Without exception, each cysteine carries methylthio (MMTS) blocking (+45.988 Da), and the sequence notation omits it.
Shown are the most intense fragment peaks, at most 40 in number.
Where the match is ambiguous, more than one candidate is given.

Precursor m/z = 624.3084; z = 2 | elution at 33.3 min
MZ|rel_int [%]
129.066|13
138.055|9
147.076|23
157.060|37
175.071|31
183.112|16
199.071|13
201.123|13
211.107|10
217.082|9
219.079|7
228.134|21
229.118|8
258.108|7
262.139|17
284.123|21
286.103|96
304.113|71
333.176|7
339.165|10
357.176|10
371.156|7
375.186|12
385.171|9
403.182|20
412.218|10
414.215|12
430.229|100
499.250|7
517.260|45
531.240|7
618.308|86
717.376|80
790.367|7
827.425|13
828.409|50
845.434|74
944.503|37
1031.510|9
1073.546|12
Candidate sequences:
  SSEVQVTSPADK: high, 99%
Chemical formula: C51H86N14O22
Theoretical neutral mass: 1246.6041 Da
Mass error: -1.5 ppm
Matched intensity: 95%
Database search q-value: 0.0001
Observed mass: 1246.602 Da
Assignments: 147.076 (a2) | 157.060 (b2-H2O) | 175.071 (b2) | 183.112 (internal-VT-H2O) | 199.071 (internal-SE-H2O) | 201.123 (internal-VT) | 211.107 (internal-EV-H2O) | 217.082 (internal-SE) | 228.134 (internal-VQ) | 229.118 (internal-EV) | 262.139 (y2) | 284.123 (internal-PAD) | 286.103 (b3-H2O) | 304.113 (b3) | 333.176 (y3) | 339.165 (internal-EVQ-H2O) | 357.176 (internal-EVQ) | 371.156 (internal-SPAD) | 375.186 (a4) | 385.171 (b4-H2O) | 403.182 (b4) | 412.218 (y4-H2O) | 414.215 (y8-H2O++) | 430.229 (y4) | 499.250 (y5-H2O) | 517.260 (y5) | 531.240 (b5) | 618.308 (y6) | 717.376 (y7) | 827.425 (y8-H2O) | 828.409 (y8-NH3) | 845.434 (y8) | 944.503 (y9) | 1073.546 (y10)

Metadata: The sample was sourced from Marchantia polymorpha. Cleavage enzyme: trypsin. Instrument = Orbitrap Exploris 480; fragmentation = HCD.